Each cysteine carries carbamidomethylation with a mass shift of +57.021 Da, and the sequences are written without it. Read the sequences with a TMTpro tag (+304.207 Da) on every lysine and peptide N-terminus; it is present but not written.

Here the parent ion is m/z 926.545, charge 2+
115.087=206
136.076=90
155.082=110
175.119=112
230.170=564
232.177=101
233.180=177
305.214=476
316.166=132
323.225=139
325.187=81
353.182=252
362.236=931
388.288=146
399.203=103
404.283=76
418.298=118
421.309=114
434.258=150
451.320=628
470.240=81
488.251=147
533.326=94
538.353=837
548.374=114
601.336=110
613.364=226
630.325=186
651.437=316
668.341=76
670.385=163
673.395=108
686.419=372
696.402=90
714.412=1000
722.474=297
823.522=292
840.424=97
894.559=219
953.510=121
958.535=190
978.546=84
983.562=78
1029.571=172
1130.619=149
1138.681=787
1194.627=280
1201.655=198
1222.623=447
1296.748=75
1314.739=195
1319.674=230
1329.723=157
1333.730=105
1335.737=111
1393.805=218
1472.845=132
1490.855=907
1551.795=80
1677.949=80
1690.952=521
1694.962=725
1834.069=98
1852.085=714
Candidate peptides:
1. GPPGTPFATAISK, firm
Modifications: only the fixed ones; Elemental formula: C73[13C]14H140N16[15N]4O23; Bond coverage: 11 of 12; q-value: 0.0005; Precursor neutral mass: 1851.075 Da; Termini: one end was not made by the enzyme; Order not shown by the fragments: P6-F7
Fragment annotation: y1+ 451.320, y2+ 538.353, y3+ 651.437, y4+ 722.474, y5+ 823.522, y6+ 894.559, y8+ 1138.681, y10+ 1296.748, y11+ 1393.805, y12+ 1490.855, b1+ 362.236, b4+ 613.364, b5+ 714.412, b7+ 958.535, b8+ 1029.571, b9+ 1130.619, b10+ 1201.655, b11+ 1314.739, y12-H2O+ 1472.845, b5-H2O+ 696.402, a5+ 686.419, parent+ 1852.085, PG internal 155.082, PFA internal 316.166, PPGT internal 353.182, PFATA internal 488.251, PFATAI internal 601.336, intact tag 305.214

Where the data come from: Taxon: Homo sapiens. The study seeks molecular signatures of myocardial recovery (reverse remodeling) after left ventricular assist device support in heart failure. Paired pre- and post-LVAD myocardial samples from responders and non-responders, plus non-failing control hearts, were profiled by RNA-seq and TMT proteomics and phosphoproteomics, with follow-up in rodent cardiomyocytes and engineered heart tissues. Enzyme: trypsin. Spectrometer: Q Exactive HF-X. Where isotope peaks gave a fragment's charge, it was converted to its singly charged m/z.